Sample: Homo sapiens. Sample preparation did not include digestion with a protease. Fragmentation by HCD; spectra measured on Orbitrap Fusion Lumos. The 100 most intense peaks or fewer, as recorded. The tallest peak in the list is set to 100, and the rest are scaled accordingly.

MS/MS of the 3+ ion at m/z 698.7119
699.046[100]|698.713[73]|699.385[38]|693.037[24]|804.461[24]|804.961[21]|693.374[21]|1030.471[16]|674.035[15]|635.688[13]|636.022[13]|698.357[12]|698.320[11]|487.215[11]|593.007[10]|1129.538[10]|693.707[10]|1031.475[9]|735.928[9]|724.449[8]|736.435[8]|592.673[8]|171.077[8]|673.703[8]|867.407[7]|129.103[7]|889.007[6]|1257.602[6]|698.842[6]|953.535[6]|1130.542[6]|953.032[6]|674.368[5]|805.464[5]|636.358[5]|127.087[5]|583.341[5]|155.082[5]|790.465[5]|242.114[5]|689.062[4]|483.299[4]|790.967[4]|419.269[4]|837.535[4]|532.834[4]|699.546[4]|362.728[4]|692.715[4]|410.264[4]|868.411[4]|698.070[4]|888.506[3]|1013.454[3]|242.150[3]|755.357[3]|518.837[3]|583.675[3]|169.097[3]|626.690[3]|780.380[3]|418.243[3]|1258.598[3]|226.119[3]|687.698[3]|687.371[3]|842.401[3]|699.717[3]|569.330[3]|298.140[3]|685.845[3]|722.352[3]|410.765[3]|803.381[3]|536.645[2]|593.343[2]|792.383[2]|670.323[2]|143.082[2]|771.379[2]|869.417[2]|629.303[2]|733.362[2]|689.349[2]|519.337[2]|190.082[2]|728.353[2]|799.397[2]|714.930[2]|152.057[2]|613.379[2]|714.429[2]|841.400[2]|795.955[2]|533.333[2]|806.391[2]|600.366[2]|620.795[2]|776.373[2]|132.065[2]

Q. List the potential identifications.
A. IQRTPKIQVYSRHPAENG
Probability correct: 99%
Other possibilities: none found

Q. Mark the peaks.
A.
precursor^3 13C: 699.05
precursor^3: 698.71
precursor^3 13C2: 699.39
precursor-NH3^3: 693.04
b13^2: 804.46
b13^2 13C: 804.96
precursor-NH3^3 13C: 693.37
y9: 1030.47
y5: 487.22
y10: 1129.54
precursor-NH3^3 13C2: 693.71
y9 13C: 1031.48
b12^2: 735.93
b6: 724.45
b12^2 13C: 736.44
y8: 867.41
b15^2 13C: 889.01
y11: 1257.60
b16^2 13C: 953.54
y10 13C: 1130.54
b16^2: 953.03
b13^2 13C2: 805.46
b8^2: 483.30
b7^2: 419.27
b7: 837.54
b9^2: 532.83
b6^2: 362.73
precursor-H2O^3: 692.72
b7-H2O^2: 410.26
y8 13C: 868.41
b15^2: 888.51
y9-NH3: 1013.45
b2: 242.15
internal PA: 169.10
y7: 780.38
y11 13C: 1258.60
precursor^3 13C3: 699.72
internal PAE: 298.14
y12^2: 685.85
b7-H2O^2 13C: 410.77
y8 13C2: 869.42
y11^2: 629.30
y2: 190.08
b13-NH3^2: 795.96
b9^2 13C: 533.33
y11-NH3^2: 620.80